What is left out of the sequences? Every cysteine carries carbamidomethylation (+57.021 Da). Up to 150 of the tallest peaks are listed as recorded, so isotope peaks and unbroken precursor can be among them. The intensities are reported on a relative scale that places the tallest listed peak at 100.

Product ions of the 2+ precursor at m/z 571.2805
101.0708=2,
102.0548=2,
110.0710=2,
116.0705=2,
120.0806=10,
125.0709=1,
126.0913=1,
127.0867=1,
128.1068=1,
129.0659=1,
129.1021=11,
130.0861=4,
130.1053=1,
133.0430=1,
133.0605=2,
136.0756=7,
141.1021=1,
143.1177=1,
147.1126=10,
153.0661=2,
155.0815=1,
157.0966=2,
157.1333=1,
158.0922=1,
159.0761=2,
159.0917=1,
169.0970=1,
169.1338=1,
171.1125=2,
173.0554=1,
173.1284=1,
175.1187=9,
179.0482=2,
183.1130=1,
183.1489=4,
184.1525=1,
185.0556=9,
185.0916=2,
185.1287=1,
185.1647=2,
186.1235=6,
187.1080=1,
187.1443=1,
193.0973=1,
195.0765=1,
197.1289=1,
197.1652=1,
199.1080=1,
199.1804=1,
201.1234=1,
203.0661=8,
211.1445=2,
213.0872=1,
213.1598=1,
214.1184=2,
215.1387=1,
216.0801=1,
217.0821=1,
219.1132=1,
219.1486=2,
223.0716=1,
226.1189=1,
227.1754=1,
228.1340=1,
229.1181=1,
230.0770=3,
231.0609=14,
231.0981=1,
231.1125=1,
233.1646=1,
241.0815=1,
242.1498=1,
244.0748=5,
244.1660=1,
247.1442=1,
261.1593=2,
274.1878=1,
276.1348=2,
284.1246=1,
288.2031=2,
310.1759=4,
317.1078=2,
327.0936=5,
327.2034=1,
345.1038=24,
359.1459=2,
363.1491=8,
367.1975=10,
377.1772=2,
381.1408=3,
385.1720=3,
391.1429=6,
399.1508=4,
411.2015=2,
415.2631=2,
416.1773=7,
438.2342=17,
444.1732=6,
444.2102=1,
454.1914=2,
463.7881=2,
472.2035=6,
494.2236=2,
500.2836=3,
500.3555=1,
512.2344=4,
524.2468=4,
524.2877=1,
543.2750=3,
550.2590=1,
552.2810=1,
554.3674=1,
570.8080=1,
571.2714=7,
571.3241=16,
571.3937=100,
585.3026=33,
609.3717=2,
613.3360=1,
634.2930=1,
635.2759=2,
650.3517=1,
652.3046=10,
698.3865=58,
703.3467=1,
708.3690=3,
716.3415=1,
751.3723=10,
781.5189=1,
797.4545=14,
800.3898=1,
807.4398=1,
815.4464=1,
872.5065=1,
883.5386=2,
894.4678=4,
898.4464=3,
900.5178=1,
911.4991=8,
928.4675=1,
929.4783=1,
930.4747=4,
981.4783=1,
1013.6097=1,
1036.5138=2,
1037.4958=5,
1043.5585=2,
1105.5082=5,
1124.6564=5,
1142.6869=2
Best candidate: DDNVLFAGYK 99%
PTMs: none; Monoisotopic mass: 1140.5451 Da; Mass error: +1.1 ppm; Bonds covered: 8 of 9; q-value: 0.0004; Precursor neutral mass: 1140.546 Da; Stretches of unproven order: none
Peak assignments: 101.0708 internal-AG-CO; 120.0806 imm F; 129.0659 internal-AG; 129.1021 y1-H2O; 130.0861 y1-NH3; 130.1053 y1-H2O 13C; 136.0756 imm Y; 147.1126 y1; 185.1647 internal-VL-CO; 186.1235 internal-NV-CO; 203.0661 a2; 213.1598 internal-VL; 214.1184 internal-NV; 219.1132 internal-FA; 230.0770 internal-DN; 231.0609 b2; 233.1646 internal-LF-CO; 261.1593 internal-LF; 276.1348 internal-FAG; 310.1759 y2; 317.1078 a3; 327.0936 b3-H2O; 327.2034 internal-NVL; 345.1038 b3; 367.1975 y3; 416.1773 a4; 438.2342 y4; 444.1732 b4; 585.3026 y5; 698.3865 y6; 797.4545 y7; 894.4678 y8-NH3; 911.4991 y8

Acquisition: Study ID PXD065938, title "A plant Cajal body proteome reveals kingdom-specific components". The sample was taken from Nicotiana benthamiana. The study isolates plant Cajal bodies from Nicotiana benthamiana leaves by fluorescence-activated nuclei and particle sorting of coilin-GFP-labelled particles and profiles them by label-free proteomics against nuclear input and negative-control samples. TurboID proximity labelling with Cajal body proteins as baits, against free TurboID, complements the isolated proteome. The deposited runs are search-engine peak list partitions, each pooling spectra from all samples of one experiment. Sample conditions: material: leaf nuclear fractions and isolated Cajal bodies; extract: fluorescence-activated sorted nuclei and particles, crosslink reversed; method: label-free, Orbitrap Exploris 480, top20 HCD; pooled peak list. Proteolytic enzyme: trypsin. Where isotope peaks gave a fragment's charge, it was converted to its singly charged m/z.